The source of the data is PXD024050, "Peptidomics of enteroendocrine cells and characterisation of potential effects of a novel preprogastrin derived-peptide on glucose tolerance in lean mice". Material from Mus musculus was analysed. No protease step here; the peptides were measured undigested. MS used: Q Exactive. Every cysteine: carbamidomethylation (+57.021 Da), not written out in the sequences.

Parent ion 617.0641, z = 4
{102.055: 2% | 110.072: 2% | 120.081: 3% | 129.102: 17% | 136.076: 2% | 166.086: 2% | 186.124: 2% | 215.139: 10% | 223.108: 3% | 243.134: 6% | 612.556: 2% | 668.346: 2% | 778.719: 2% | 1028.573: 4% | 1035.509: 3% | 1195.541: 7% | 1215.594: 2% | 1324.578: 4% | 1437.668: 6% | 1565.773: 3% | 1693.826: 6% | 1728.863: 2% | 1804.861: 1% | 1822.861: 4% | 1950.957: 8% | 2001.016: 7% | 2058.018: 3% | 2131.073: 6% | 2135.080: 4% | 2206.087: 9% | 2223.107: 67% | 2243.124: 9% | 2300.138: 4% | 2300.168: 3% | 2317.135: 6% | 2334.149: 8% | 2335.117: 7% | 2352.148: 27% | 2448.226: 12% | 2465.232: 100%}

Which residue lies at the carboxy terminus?
Phenylalanine (F).

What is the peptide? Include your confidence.
IESGKKEGAKLECGGGRWGNKGF
Estimated confidence: secure, 99%

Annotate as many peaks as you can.
precursor = 2465.232, y21 = 2223.107, y22 = 2352.148, a2 = 215.139, y21-NH3 = 2206.087, b21 = 2243.124, y22-H2O = 2334.149, y18 = 1950.957, y22-NH3 = 2335.117, b19 = 2001.016, y11 = 1195.541, y13 = 1437.668, y16 = 1693.826, b2 = 243.134, y17 = 1822.861, y12 = 1324.578, b10 = 1028.573, y10 = 1035.509, imm. F = 120.081, y2 = 223.108, y14 = 1565.773, b22 = 2300.168, y1 = 166.086, internal-GK = 186.124, imm. E = 102.055, precursor-H2O 4+ = 612.556, y17-H2O = 1804.861